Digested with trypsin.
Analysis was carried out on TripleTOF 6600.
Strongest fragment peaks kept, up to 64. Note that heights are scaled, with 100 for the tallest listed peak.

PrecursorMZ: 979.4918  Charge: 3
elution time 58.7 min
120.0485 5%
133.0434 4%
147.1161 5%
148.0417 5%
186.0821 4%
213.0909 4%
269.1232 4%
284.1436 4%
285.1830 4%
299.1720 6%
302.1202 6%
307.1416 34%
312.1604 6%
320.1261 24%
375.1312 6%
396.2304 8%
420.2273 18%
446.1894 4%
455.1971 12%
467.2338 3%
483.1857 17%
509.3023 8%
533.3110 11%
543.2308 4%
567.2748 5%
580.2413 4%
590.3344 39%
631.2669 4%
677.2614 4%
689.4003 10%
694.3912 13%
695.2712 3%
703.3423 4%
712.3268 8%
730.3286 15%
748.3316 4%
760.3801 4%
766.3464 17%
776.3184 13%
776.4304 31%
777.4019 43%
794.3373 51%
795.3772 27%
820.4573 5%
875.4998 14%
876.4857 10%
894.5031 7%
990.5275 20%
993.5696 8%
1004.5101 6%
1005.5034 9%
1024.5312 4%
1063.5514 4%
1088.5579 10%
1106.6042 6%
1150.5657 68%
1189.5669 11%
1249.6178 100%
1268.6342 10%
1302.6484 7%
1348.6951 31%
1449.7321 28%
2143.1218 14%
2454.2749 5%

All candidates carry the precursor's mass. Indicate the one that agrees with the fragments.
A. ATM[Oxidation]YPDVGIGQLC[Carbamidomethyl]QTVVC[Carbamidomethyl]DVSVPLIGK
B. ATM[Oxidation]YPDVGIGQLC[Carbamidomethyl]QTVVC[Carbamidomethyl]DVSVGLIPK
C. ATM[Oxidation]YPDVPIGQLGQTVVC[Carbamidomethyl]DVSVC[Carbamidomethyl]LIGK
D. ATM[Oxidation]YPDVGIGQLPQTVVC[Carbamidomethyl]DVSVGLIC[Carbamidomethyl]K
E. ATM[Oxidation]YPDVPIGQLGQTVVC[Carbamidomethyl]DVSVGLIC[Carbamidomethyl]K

Answer: E
A count of matched b and y ions gives 7 for A, 7 for B, 18 for C, 19 for D and 21 for E.

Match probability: 99%
Matched peaks:
307.1416 y2 +C[Carbamidomethyl]K
420.2273 y3 +I
533.3110 y4 +L
590.3344 y5 +G
689.4003 y6 +V
776.4304 y7 +S
875.4998 y8 +V
990.5275 y9 +D
1150.5657 y10 +C[Carbamidomethyl]
1249.6178 y11 +V
1348.6951 y12 +V
1449.7321 y13 +T
2143.1218 y20
2454.2749 y23 +PDV
320.1261 b3 +ATM[Oxidation]
483.1857 b4 +Y
580.2413 b5 +P
695.2712 b6 +D
794.3373 b7 +V
1189.5669 b11
1302.6484 b12 +L
567.2748 y10-NH3^2
1063.5514 y20-NH3^2
302.1202 b3-H2O
631.2669 b6-CH4SO
677.2614 b6-H2O
776.3184 b7-H2O
455.1971 a4
766.3464 a7
299.1720 IGQ internal
375.1312 VC[Carbamidomethyl]D internal
133.0434 imm C(cam)